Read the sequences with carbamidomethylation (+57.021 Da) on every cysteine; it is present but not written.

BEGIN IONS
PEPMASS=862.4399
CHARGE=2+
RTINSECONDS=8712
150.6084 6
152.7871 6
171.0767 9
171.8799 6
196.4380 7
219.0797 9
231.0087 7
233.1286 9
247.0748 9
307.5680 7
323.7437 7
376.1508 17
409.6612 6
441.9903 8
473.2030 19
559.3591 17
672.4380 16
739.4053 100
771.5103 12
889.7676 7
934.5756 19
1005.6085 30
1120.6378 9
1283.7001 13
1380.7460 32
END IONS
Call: DMPPYDAYVLGLITR
Confidence: 0.99
Chemical formula: C79H122N18O23S; Precursor mass error: +0.1 ppm; Matched intensity: 78%; Cleavages seen: 9 of 14; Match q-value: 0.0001; Observed mass: 1722.865 Da
Identified fragments: 739.4053 -> y13 2+, 1380.7460 -> y12, 1005.6085 -> y9, 473.2030 -> int(PPYD), 934.5756 -> y8, 376.1508 -> int(PYD), 559.3591 -> y5, 672.4380 -> y6, 1283.7001 -> y11, 771.5103 -> y7, 1120.6378 -> y10, 219.0797 -> a2, 247.0748 -> b2

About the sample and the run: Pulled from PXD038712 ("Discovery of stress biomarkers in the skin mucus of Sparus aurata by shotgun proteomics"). This one is from Sparus aurata. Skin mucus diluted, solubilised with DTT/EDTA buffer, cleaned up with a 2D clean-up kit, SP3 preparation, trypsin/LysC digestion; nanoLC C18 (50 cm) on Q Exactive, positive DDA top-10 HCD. Sample conditions: material: skin mucus; treatment: hypoxia. enzyme=trypsin. MS/MS acquired on Q Exactive.